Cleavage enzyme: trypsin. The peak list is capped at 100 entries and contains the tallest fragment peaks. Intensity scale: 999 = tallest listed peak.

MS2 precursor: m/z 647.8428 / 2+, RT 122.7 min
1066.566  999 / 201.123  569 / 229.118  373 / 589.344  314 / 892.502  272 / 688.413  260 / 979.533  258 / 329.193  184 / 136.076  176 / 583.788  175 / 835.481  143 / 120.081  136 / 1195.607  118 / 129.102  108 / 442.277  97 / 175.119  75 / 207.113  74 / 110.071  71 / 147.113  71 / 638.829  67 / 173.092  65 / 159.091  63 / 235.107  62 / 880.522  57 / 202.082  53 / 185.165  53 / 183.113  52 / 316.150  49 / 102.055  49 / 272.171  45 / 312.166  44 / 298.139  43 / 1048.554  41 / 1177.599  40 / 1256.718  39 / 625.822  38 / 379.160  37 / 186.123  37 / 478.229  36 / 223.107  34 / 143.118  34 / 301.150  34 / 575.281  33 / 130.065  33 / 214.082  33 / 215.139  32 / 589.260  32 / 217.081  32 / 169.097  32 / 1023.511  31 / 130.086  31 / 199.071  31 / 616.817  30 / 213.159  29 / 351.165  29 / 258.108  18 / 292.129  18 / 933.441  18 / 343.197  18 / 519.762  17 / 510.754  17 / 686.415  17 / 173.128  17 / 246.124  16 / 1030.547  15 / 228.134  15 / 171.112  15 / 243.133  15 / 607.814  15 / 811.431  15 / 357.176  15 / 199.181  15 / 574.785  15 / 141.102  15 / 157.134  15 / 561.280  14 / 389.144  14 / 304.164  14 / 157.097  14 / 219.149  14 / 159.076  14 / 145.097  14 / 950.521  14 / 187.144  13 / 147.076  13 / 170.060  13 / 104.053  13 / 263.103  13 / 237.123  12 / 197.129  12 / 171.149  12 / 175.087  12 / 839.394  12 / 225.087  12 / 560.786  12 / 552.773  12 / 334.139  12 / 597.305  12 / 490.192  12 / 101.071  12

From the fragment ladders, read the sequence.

The precursor at m/z 647.8428, charge 2+, has a neutral mass of 1293.671 Da.

The y series goes from the C-terminus, and its starting value is water plus a proton (19.018):
y1 175.119: +156.101 = R
y2 272.171: +97.052 = P
y3 329.193: +57.022 = G
y4 442.277: +113.084 = L/I
y5 589.344: +147.067 = F
y6 688.413: +99.069 = V
y7 835.481: +147.068 = F
y8 892.502: +57.021 = G
y9 979.533: +87.031 = S
y10 1066.566: +87.033 = S
y11 1195.607: +129.041 = E
From the end of the y ladder to the whole peptide (MH+): 99.07 = V

Beginning at a proton (1.007), read the b ions from the N-terminus:
b2 229.118: +228.111 = a gap (could be D + L/I, or E + V, or M + P, in either order)
b3 316.150: +87.032 = S
b? 1023.511: +707.361 = unidentified residues
Subtract the last b ion from the whole peptide (MH+, less water): 253.16 = a gap (could be P + R, in either order)

This spectrum was matched to VESSGFVFIGPR, which has a computed mass of 1293.672 Da. The mass differences alone cannot distinguish L from I.

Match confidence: near certain, 99%
Assignments: imm(E) 102.055 | imm(F) 120.081 | internal IG-CO 143.118 | internal IG 171.112 | y1 175.119 | internal ES-H2O 199.071 | a2 201.123 | internal ES 217.081 | b2 229.118 | y2 272.171 | internal SGF 292.129 | b3-H2O 298.139 | internal GFV 304.164 | y3-NH3 312.166 | b3 316.150 | y3 329.193 | internal SSGF 379.160 | y4 442.277 | b6-H2O 589.260 | y5 589.344 | y6 688.413 | y7 835.481 | y8 892.502 | y9 979.533 | b10 1023.511 | y10-H2O 1048.554 | y10 1066.566 | y11-H2O 1177.599 | y11 1195.607